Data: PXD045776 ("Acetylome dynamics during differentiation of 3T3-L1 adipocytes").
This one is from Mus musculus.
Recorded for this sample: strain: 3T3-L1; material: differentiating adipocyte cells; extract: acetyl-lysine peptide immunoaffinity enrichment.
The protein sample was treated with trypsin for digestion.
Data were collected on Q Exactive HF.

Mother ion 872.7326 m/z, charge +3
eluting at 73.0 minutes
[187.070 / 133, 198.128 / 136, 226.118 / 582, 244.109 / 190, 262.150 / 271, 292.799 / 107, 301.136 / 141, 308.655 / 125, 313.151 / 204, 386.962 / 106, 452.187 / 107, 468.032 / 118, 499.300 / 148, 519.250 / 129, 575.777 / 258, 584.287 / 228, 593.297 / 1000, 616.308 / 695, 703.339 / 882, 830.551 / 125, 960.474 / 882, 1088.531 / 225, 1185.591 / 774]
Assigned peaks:
- 262.150: y2
- 519.250: y4
- 616.308: y5
- 308.655: y5(2+)
- 703.339: y6
- 960.474: y8
- 1088.531: y9
- 1185.591: y10
- 593.297: y10(2+)
- 244.109: b2
- 584.287: y10-H2O(2+)
- 187.070: int EG
- 226.118: int PQ
- 313.151: int PQS
Sequence: WGLGLDDEGSSQGEPQSK(+42.01)SPQESR - 90%
Chemical formula: C108H166N32O44 | Theoretical neutral mass: 2615.1736 Da | Bond coverage: 8 of 23 | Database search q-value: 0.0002 | Precursor neutral mass: 2615.176 Da | Order not shown by the fragments: W1-G2, L3-E14, S17-K18, Q21-E22, S23-R24